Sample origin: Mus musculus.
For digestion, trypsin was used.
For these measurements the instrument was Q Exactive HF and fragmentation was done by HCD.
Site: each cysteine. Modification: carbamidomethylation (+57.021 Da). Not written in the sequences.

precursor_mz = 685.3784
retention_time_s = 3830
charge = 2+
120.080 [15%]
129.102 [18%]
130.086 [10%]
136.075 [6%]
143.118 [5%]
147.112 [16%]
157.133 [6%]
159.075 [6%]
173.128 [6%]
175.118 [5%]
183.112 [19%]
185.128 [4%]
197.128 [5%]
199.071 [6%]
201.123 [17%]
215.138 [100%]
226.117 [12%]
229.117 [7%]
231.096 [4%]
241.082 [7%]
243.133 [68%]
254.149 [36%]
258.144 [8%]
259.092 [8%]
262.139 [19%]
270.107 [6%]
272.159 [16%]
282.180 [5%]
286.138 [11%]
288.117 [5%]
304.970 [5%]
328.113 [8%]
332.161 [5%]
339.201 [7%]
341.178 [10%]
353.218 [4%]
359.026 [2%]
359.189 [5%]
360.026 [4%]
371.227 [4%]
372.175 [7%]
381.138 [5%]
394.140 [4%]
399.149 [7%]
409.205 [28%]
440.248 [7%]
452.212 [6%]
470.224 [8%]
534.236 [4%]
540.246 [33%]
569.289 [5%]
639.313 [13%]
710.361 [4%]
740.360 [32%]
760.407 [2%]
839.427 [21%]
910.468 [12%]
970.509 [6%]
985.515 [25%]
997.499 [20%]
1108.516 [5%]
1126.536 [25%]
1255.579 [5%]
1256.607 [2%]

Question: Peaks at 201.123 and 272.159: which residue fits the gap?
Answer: The spacing of 71.036 matches alanine (A), whose residue mass is 71.037.

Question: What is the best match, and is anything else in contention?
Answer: LSALPQIIEEEK
Assignment confidence: 99%

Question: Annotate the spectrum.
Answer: b3-H2O at 254.15, y8 at 985.52, b2-H2O at 183.11, y1-H2O at 129.10, b2 at 201.12, b3 at 272.16, y1 at 147.11, y1-NH3 at 130.09, y2-H2O at 258.14, a2 at 173.13, y4 at 534.24, y6 at 760.41
Likely co-fragmented peptide: LEESAVTVMFDK, 2+, precursor 684.84. Ions: b2 at 243.13, y2 at 262.14, b3 at 372.18, y3 at 409.21, y4 at 540.25, y5 at 639.31, y6 at 740.36, y7 at 839.43, y8 at 910.47, y9 at 997.50, y10 at 1126.54, y11 at 1255.58